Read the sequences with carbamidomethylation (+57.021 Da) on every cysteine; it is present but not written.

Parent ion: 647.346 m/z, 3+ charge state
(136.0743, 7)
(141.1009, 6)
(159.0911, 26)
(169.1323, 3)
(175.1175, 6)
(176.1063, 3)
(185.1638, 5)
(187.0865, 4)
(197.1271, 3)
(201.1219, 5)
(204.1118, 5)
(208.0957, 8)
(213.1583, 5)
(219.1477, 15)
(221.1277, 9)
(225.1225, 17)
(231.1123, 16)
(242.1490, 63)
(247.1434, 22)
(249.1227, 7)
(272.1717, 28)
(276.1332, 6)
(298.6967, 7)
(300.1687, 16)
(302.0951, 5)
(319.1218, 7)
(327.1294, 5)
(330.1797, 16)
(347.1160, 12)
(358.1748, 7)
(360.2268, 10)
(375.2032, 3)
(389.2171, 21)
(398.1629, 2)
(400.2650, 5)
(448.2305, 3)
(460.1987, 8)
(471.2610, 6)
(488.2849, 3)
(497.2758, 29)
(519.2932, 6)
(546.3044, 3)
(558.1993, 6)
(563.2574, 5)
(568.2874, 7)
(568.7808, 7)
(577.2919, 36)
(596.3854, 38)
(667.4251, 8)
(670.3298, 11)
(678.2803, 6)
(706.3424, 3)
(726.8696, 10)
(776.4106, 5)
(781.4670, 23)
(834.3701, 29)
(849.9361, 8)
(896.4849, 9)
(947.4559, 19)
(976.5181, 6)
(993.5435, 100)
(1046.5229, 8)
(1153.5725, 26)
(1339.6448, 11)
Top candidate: IQFVLWCPDNAPVKPR 0.99
Modifications: only the fixed ones | Monoisotopic mass: 1939.0138 Da | Intensity explained: 78% | Bond coverage: 13 of 15 | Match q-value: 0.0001 | Protein's organism: Toxoplasma gondii | Measured neutral mass: 1939.016 Da
Labelled peaks:
y9: 993.5435
b2: 242.1490
y5: 596.3854
y10++: 577.2919
y9++: 497.2758
y2: 272.1717
immonium W: 159.0911
y10: 1153.5725
y7: 781.4670
internal-FV: 247.1434
b3: 389.2171
b2-NH3: 225.1225
internal-LW: 300.1687
internal-FV-CO: 219.1477
internal-WC: 347.1160
y11: 1339.6448
y11++: 670.3298
internal-FVL: 360.2268
y12++: 726.8696
y8: 896.4849
internal-LWC: 460.1987
y14++: 849.9361
y6: 667.4251
y10-H2O++: 568.2874
y5++: 298.6967
internal-WC-CO: 319.1218
y10-NH3++: 568.7808
y1: 175.1175
b4-NH3: 471.2610
y9-NH3: 976.5181
internal-QF: 276.1332
internal-VL-CO: 185.1638
y13++: 776.4106
y3: 400.2650
internal-VL: 213.1583
internal-PDN: 327.1294
internal-FVLW: 546.3044
internal-PV: 197.1271
b4: 488.2849
internal-PV-CO: 169.1323
internal-QFV: 375.2032
internal-PDNA: 398.1629

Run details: Species of origin: Toxoplasma gondii GT1. Toxoplasma gondii tachyzoites with the rhoptry kinase RON13 knocked down were compared with parental parasites. RON4 was immunoprecipitated and analysed by mass spectrometry to study the RON complex. The study aims to show how RON13 affects phosphorylation and invasion. Cleaved with trypsin. Note that the instrument was Q Exactive Plus.